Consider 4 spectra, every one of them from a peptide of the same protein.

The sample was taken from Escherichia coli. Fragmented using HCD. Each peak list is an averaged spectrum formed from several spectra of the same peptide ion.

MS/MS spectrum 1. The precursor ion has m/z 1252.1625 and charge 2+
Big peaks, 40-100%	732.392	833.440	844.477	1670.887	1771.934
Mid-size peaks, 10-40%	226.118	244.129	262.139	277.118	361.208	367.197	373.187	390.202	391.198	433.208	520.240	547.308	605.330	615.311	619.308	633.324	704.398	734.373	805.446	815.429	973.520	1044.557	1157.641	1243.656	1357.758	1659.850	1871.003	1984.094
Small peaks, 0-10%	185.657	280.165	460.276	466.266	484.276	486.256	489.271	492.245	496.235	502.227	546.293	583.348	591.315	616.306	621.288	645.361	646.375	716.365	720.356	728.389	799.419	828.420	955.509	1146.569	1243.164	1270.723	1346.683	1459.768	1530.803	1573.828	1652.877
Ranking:
1) DKFEIVTPSESILAEPTVSVVDK (very high, 99%)
Matched peaks:
ion	m/z
y16	1670.887
y8	844.477
b7	833.440
y17	1771.934
b6	732.392
b5	633.324
b4	520.240
y5	547.308
y18	1871.003
b3	391.198
y9	973.520
y10	1044.557
b15	1659.850
b7-H2O	815.429
y11	1157.641
a5	605.330
int(FE)	277.118
b2	244.129
int(FEI)	390.202
y3	361.208
y2	262.139
a6	704.398
b3-H2O	373.187
y13	1357.758
b2-H2O	226.118
b5-H2O	615.311
y19	1984.094
a7	805.446
precursor-NH3(2+)	1243.656
a4	492.245
b4-H2O	502.227
y4	460.276
y15	1573.828
y6	646.375
int(FEIV)	489.271
b13	1459.768
b14	1530.803
b12	1346.683
b10	1146.569
precursor-H2O(2+)	1243.164
int(PTVSV)	484.276
y12	1270.723
y16-H2O	1652.877
y9-H2O	955.509
int(PTVSVV)	583.348
b5-H2O+i	616.306

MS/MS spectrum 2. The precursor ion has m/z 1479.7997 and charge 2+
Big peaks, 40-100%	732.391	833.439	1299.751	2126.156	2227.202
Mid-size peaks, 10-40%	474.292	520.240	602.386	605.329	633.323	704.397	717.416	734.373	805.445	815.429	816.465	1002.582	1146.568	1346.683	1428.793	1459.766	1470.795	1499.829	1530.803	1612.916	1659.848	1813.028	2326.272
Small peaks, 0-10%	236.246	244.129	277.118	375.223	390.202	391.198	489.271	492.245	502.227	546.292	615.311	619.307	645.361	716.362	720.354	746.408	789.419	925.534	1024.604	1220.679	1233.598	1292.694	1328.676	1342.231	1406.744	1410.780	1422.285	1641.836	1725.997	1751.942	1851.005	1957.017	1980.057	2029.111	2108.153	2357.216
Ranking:
1) DKFEIVTPSESILAEPTVSVVDKVVEK (very high, 99%)
Matched peaks:
ion	m/z
y20	2126.156
b7	833.439
y12	1299.751
b6	732.391
y21	2227.202
b5	633.323
b15	1659.848
y5	602.386
b7-H2O	815.429
y14	1499.829
y15	1612.916
y13	1428.793
b4	520.240
y9	1002.582
y22	2326.272
precursor-H2O(2+)	1470.795
a6	704.397
y17	1813.028
b14	1530.803
b13	1459.766
b12	1346.683
y6	717.416
a7	805.445
a5	605.329
b10	1146.568
y4	474.292
int(FEI)	390.202
b24(2+)	1292.694
b5-H2O	615.311
b22	2357.216
int(FEIV)	489.271
y20-H2O	2108.153
y16	1725.997
b3	391.198
b12-H2O	1328.676
b2	244.129
y26(2+)	1422.285
y19	2029.111
b11	1233.598
b26(2+)	1406.744
int(FE)	277.118
b18	1957.017
b25(2+)	1342.231
y3	375.223
a4	492.245
y13-H2O	1410.780
b4-H2O	502.227
b15-H2O	1641.836

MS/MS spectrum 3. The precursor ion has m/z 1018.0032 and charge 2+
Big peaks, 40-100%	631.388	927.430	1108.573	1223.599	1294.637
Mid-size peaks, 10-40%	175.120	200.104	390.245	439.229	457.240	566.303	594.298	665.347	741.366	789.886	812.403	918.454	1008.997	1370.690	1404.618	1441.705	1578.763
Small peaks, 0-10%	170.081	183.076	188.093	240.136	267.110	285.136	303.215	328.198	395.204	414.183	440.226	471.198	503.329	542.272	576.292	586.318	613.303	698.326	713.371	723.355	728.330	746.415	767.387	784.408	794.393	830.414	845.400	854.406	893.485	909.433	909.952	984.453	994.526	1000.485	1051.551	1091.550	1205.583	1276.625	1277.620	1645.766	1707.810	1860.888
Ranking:
1) AQKEHFAN(deam)GGTFDQISKR (very high, 99%)
Matched peaks:
ion	m/z
y10	1108.573
b8	927.430
y11	1223.599
y12	1294.637
y5	631.388
b7	812.403
y1	175.120
b6	741.366
y13	1441.705
precursor-H2O(2+)	1008.997
b5	594.298
b4	457.240
y14	1578.763
y16(2+)	918.454
b13	1404.618
y14(2+)	789.886
a5	566.303
b4-H2O	439.229
y3	390.245
b2	200.104
a6	713.371
b17	1860.888
y15	1707.810
y9	1051.551
y15(2+)	854.406
y11-H2O	1205.583
b3	328.198
a7	784.408
int(HF)	285.136
int(HFAN(deam))	471.198
y4	503.329
int(KEHF)	542.272
int(EH)	267.110
y2	303.215
y6	746.415
b9	984.453
b15	1645.766
b6-H2O	723.355
y10-NH3	1091.550
y7	893.485
b2-NH3	183.076
y15-H2O(2+)	845.400
b7-H2O	794.393
int(KEH)	395.204
b5-H2O	576.292
b4-H2O+i	440.226
y8	994.526
y12-NH3	1277.620
int(EHF)	414.183
y12-H2O	1276.625

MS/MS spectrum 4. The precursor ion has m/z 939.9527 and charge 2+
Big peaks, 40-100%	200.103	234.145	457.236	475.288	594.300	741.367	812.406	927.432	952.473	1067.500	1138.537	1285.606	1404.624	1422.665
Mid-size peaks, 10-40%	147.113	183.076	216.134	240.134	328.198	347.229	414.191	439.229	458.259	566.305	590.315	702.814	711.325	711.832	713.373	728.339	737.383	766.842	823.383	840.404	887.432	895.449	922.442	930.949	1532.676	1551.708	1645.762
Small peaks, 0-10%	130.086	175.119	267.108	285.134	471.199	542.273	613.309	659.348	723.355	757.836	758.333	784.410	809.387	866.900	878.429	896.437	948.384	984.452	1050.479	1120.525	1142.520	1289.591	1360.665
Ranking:
1) AQKEHFAN(deam)GGTFDQISK (very high, 99%)
Matched peaks:
ion	m/z
y9	952.473
y2	234.145
b8	927.432
y10	1067.500
y11	1138.537
b7	812.406
b6	741.367
y12	1285.606
b5	594.300
b4	457.236
y13	1422.665
y4	475.288
b2	200.103
b13	1404.624
b14(2+)	766.842
y3	347.229
precursor-H2O(2+)	930.949
y15(2+)	840.404
a5	566.305
b4-H2O	439.229
y4-NH3	458.259
b14	1532.676
y13(2+)	711.832
b13(2+)	702.814
b15	1645.762
y5	590.315
y14	1551.708
a6	713.373
b15(2+)	823.383
y1	147.113
b3	328.198
b2-NH3	183.076
y2-H2O	216.134
y8	895.449
y6	737.383
a7	784.410
b12	1289.591
int(KEHF)	542.273
int(EH)	267.108
b14-NH3(2+)	758.333
b16(2+)	866.900
b9	984.452
int(HF)	285.134
y1-NH3	130.086
b14-H2O(2+)	757.836
b11	1142.520
y8-NH3	878.429
b6-H2O	723.355
int(HFAN(deam))	471.199
y11-H2O	1120.525
y10-NH3	1050.479

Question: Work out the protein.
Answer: Sulfate-binding protein (sbp, P0AG78).

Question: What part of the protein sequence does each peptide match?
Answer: DKFEIVTPSESILAEPTVSVVDK (225-247), DKFEIVTPSESILAEPTVSVVDKVVEK (225-251), AQKEHFANGGTFDQISK (312-328), AQKEHFANGGTFDQISKR (312-329).

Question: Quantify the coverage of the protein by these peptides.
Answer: 45 of 329 residues covered (14%).